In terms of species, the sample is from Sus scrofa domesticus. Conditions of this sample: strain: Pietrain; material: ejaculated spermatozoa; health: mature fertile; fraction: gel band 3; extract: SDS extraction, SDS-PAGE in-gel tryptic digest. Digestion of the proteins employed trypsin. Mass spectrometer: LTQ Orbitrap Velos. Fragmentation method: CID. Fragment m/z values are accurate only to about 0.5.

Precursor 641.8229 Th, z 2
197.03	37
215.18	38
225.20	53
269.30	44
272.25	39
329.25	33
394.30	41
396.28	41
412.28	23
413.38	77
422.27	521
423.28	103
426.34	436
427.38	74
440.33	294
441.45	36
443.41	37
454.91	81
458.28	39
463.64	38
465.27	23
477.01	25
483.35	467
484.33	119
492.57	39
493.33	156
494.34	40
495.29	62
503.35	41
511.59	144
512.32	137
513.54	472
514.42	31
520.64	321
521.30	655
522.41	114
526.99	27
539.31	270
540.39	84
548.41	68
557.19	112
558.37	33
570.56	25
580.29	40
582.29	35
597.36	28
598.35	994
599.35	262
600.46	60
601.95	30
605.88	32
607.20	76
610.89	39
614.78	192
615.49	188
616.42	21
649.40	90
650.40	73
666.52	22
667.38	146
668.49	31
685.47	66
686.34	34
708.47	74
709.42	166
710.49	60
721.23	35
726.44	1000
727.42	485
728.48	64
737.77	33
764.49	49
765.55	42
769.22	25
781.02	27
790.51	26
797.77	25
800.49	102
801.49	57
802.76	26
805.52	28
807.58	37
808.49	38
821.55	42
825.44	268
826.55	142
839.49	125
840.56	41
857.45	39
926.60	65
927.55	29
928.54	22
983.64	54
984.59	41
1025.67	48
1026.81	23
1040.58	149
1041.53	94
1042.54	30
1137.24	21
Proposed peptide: ELGGTVQN[+0.9840]GPGPR, 99%
Mods: deamidation on N8 | Elemental formula: C53H87N17O20 | Calculated monoisotopic mass: 1281.6313 Da | Explained intensity: 57% | Backbone bonds with an ion: 6 of 12 | Order not fixed by the main ion series: E1-L2, G3-T5, P10-R13
Labelled peaks:
426.34: y4
483.35: y5 +G
598.35: y6 +N[+0.9840]
726.44: y7 +Q
825.44: y8 +V
1040.58: y11 +GGT
520.64: y11 2+
458.28: b5
685.47: b7 +VQ
800.49: b8 +N[+0.9840]
857.45: b9 +G
709.42: y7-NH3
808.49: y8-NH3
454.91: y9-H2O 2+
225.20: b2-H2O
440.33: b5-H2O
539.31: b6-H2O
667.38: b7-H2O
839.49: b9-H2O
215.18: a2
427.38: y4 13C
441.45: b5-H2O 13C
484.33: y5 13C
540.39: b6-H2O 13C
599.35: y6 13C
668.49: b7-H2O 13C
686.34: b7 13C
710.49: y7-NH3 13C
727.42: y7 13C
801.49: b8 13C
826.55: y8 13C
840.56: b9-H2O 13C
1041.53: y11 13C